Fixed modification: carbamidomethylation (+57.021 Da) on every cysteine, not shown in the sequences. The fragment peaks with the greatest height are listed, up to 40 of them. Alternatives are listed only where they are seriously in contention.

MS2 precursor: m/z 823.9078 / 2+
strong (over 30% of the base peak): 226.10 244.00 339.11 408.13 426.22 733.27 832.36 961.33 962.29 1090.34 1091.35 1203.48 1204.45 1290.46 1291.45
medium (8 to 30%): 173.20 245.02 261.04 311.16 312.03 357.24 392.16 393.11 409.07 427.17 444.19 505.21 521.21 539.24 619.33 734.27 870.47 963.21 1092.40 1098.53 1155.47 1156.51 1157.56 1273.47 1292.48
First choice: ENLSIEEVNNLMNK - confident
Modified residues: none; Chemical formula: C68H115N19O26S; Monoisotopic mass: 1645.7981 Da; Share of listed intensity explained: 65%; Residues the ladder does not order: E1-N2, N13-K14
Fragment annotation:
- 226.10: b_2-H2O
- 244.00: b_2
- 261.04: y_2
- 339.11: b_3-H2O
- 357.24: b_3
- 392.16: y_3
- 426.22: b_4-H2O
- 444.19: b_4
- 505.21: y_4
- 539.24: b_5-H2O
- 619.33: y_5
- 733.27: y_6
- 734.27: y_6 isotope
- 832.36: y_7
- 961.33: y_8
- 1090.34: y_9
- 1091.35: y_9 isotope
- 1203.48: y_10
- 1204.45: y_10 isotope
- 1273.47: y_11-NH3
- 1290.46: y_11

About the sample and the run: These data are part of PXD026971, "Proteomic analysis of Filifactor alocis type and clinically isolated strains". The sample under study is from Filifactor alocis. Sample details: material: cells; medium: fastidious anaerobe agar; time: 3 days; extract: tryptic digest (PreOmics iST). enzyme=trypsin. The instrument in this experiment was Orbitrap Fusion; ions were fragmented by HCD. Fragment m/z values are accurate only to about 0.5.